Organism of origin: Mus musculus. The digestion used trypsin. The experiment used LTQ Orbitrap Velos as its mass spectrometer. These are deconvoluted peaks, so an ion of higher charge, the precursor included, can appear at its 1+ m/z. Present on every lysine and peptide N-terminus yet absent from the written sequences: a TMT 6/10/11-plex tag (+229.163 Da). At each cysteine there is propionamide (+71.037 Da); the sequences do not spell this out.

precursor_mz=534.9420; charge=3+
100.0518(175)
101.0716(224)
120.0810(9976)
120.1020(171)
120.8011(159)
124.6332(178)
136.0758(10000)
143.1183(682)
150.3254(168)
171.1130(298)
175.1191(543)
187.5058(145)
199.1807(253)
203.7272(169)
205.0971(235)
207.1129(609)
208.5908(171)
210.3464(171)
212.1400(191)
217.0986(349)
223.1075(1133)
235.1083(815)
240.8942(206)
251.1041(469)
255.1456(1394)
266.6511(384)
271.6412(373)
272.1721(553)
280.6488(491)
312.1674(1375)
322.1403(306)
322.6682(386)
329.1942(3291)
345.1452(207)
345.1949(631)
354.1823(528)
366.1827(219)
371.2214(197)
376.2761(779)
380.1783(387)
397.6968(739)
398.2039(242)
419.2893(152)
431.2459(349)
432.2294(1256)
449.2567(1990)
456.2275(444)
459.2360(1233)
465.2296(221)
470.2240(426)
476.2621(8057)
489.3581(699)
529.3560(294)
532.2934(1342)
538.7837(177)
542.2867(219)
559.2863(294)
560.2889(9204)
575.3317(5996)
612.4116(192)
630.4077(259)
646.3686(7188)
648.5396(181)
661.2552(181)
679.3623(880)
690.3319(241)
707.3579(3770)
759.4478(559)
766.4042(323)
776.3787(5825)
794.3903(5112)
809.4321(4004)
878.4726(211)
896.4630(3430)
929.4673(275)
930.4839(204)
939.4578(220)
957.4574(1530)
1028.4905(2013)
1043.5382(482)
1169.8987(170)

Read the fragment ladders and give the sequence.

Precursor m/z 534.9420, charge 3+, neutral mass 1601.804 Da.

From a start of water plus a proton (19.018), the y ions read from the C-terminal end:
y1 175.1191: +156.1013 = R
y2 272.1721: +97.0530 = P
y3 329.1942: +57.0221 = G
y4 476.2621: +147.0679 = F
y5 575.3317: +99.0696 = V
y6 646.3686: +71.0369 = A
y7 809.4321: +163.0635 = Y
y8 896.4630: +87.0309 = S
y9 1043.5382: +147.0752 = F
Gap from the last y ion to MH+: 559.27 = a gap, left open

b ions, from the N-terminus, starting at a proton (1.007):
b1 345.1949: +344.1876 = D with the terminal +229.16
b2 432.2294: +87.0345 = S
b3 560.2889: +128.0595 = Q
b4 707.3579: +147.0690 = F
b5 794.3903: +87.0324 = S
b6 957.4574: +163.0671 = Y
b7 1028.4905: +71.0331 = A

With a calculated mass of 1601.804 Da, DSQFSYAVFGPR is the matched peptide.

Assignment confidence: 0.99
Ions assigned: y(1) 175.12, y(2) 272.17, y(3) 329.19, y(4) 476.26, y(5) 575.33, y(6) 646.37, y(7) 809.43, y(8) 896.46, y(9) 1043.54, b(1) 345.19, b(2) 432.23, b(3) 560.29, b(4) 707.36, b(5) 794.39, b(6) 957.46, b(7) 1028.49, y(2)-NH3 255.15, y(3)-NH3 312.17, y(4)-NH3 459.24, b(4)-NH3 690.33, b(5)-H2O 776.38, a(3) 532.29, a(4) 679.36, int. AV-CO 143.12, int. AV 171.11, int. FG 205.10, int. FS-CO 207.11, int. FS-H2O 217.10, int. SY-CO 223.11, int. FS 235.11, int. SY 251.10, int. SYA 322.14, immonium Q 101.07, immonium F 120.08, immonium Y 136.08